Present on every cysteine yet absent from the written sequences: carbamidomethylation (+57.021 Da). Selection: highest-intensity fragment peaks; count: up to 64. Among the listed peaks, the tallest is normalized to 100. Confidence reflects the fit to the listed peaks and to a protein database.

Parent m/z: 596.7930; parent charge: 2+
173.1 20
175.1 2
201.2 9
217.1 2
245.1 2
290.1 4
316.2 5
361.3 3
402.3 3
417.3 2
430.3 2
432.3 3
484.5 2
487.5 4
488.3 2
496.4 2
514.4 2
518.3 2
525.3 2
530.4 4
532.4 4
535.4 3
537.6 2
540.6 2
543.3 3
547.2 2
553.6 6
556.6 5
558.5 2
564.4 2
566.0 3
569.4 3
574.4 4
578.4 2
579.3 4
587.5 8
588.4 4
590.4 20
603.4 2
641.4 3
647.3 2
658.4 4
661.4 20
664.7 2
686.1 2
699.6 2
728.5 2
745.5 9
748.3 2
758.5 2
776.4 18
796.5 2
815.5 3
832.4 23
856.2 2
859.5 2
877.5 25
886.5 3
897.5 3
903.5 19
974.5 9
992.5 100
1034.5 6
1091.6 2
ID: TVDTDAGTASVR (99%)
Mods: none | Chemical formula: C47H81N15O21 | Precursor error: -1.4 ppm | Share of listed intensity explained: 65% | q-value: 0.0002 | Precursor neutral mass: 1191.571 Da | Residues the ladder does not order: T1-V2, G7-T8, S10-V11
Interpreted peaks:
173.1 20 a2
175.1 2 y1
201.2 9 b2
217.1 2 ?
245.1 2 ?
290.1 4 ?
316.2 5 b3
361.3 3 y3
402.3 3 ?
417.3 2 ?
430.3 2 ?
432.3 3 y4
484.5 2 ?
487.5 4 ?
488.3 2 ?
496.4 2 ?
514.4 2 b5-H2O
518.3 2 ?
525.3 2 ?
530.4 4 ?
532.4 4 b5
535.4 3 ?
537.6 2 ?
540.6 2 ?
543.3 3 ?
547.2 2 ?
553.6 6 ?
556.6 5 ?
558.5 2 ?
564.4 2 ?
566.0 3 ?
569.4 3 ?
574.4 4 ?
578.4 2 ?
579.3 4 ?
587.5 8 parent-H2O 2+
588.4 4 ?
590.4 20 y6
603.4 2 b6
641.4 3 ?
647.3 2 ?
658.4 4 ?
661.4 20 y7
664.7 2 ?
686.1 2 ?
699.6 2 ?
728.5 2 ?
745.5 9 ?
748.3 2 ?
758.5 2 ?
776.4 18 y8
796.5 2 ?
815.5 3 ?
832.4 23 b9
856.2 2 ?
859.5 2 y9-H2O
877.5 25 y9
886.5 3 ?
897.5 3 ?
903.5 19 ?
974.5 9 y10-H2O
992.5 100 y10
1034.5 6 ?
1091.6 2 ?

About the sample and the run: Recorded for this sample: run type: fraction series; organism: Candidatus Nanohaloarchaeum antarcticus with Halorubrum lacusprofundi (enrichment co-culture); material: cells (whole cell protein extract); extract: SDS-PAGE gel slice, in-gel trypsin digest; fraction: gel slice below 52 kDa. The protease here was trypsin. Source instrument: Orbitrap Fusion Lumos. MS2 resolution: low (0.5 m/z tolerance).